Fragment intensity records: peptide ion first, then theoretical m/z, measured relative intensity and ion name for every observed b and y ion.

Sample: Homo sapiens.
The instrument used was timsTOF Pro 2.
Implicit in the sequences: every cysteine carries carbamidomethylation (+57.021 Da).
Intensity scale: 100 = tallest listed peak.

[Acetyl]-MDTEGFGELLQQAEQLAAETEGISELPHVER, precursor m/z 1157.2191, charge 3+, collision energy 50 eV
519.18	77	b4
637.34	87	y5
966.50	82	y8
1040.02	70	y19++
1168.08	72	y21++
1224.62	62	y22++
1374.20	58	y25++
1476.24	57	y27++
1495.74	37	y13
1540.76	100	y28++

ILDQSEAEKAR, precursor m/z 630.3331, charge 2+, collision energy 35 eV
374.25	55	y3
503.29	43	y4
574.33	16	y5
703.37	34	y6
790.41	34	y7
918.46	97	y8
1033.49	100	y9

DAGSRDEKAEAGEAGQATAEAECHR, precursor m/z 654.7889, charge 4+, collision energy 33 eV
401.17	23	y6++
436.69	22	y7++
465.72	57	b9++
472.21	43	y3
487.21	23	y8++
487.23	57	b5
522.73	85	y9++
530.24	19	b10++
565.76	100	b11++
601.25	10	y4
602.25	10	b6
615.27	70	y11++
650.79	37	y12++
658.79	22	b13++
672.29	10	y5
694.31	32	b14++
722.82	21	b15++
731.30	9	b7
743.82	97	y14++
786.85	44	b16++
801.33	41	y6
822.37	9	b17++
872.37	21	y7
973.42	50	y8
1044.45	35	y9
1130.51	47	b11
1229.53	43	y11

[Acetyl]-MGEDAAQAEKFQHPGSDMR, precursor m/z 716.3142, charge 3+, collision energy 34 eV
306.16	48	y2
331.65	60	y6++
360.12	40	b3
421.19	38	y3
475.15	39	b4
508.22	38	y4
546.19	52	b5
565.24	69	y5
662.29	21	y6
666.31	56	y11++
701.83	86	y12++
743.33	12	b13++
745.28	42	b7
765.86	32	y13++
799.35	11	y7
801.38	100	y14++
836.90	35	y15++
894.41	52	y16++
945.36	26	b9
987.44	11	y18++
1074.48	24	y9
1202.57	37	y10
1348.58	21	b12
1530.71	12	y13

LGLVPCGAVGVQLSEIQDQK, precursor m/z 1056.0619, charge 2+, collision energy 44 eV
275.17	43	y2
284.20	59	b3
383.27	11	b4
390.20	13	y3
480.32	48	b5
518.26	26	y4
847.42	23	y7
867.48	23	b9
960.50	26	y8
1187.63	100	y10
1244.65	11	y11
1343.72	22	y12

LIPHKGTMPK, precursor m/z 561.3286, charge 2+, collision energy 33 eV
244.17	30	y2
375.21	100	y3
476.25	64	y4
533.28	27	y5
589.38	13	b5
661.37	88	y6
798.43	27	y7
895.48	57	y8

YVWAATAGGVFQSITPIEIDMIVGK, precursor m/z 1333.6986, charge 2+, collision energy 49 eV
416.29	16	y4
520.26	87	b4
591.29	100	b5
662.35	13	y6
692.34	63	b6
775.44	32	y7
976.49	13	b10
1114.62	77	y10
1215.67	37	y11
1251.62	48	b12
1552.78	13	b15
1690.91	29	y15

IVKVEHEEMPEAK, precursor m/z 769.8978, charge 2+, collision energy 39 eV
341.25	61	b3
440.32	93	b4
444.25	100	y4
575.29	33	y5
706.42	35	b6
833.37	14	y7
970.43	29	y8
1095.55	36	b9
1099.47	71	y9
1321.65	51	b11

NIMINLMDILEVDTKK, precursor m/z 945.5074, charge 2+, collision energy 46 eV
228.13	37	b2
275.21	22	y2
359.17	100	b3
376.26	41	y3
472.26	60	b4
491.28	37	y4
586.30	22	b5
590.35	23	y5
699.39	11	b6
719.39	54	y6
830.43	10	b7
832.48	29	y7
945.45	4	b8
945.56	29	y8
1058.54	24	b9
1060.59	42	y9
1191.63	33	y10
1300.66	14	b11
1304.71	9	y11
1399.73	12	b12
1418.76	31	y12
1514.76	13	b13
1531.84	17	y13
1615.81	4	b14
1662.88	4	y14

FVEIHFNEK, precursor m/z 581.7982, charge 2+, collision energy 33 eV
247.14	15	b2
276.16	96	y2
376.19	28	b3
390.20	79	y3
537.27	100	y4
626.33	38	b5
674.33	99	y5
773.40	68	b6
787.41	33	y6
916.45	81	y7
1015.52	29	y8
1016.48	60	b8

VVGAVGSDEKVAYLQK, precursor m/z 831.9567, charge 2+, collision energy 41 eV
256.17	45	b3
275.17	68	y2
327.20	58	b4
388.26	41	y3
426.27	50	b5
483.29	40	b6
551.32	45	y4
622.36	100	y5
685.35	27	b8
721.42	45	y6
849.52	27	y7
942.49	6	b10
978.56	30	y8
1041.56	5	b11
1093.59	12	y9
1112.59	27	b12
1180.62	25	y10
1237.64	40	y11
1275.66	14	b13
1336.71	17	y12
1388.74	10	b14
1407.75	6	y13
1464.77	23	y14
1516.80	11	b15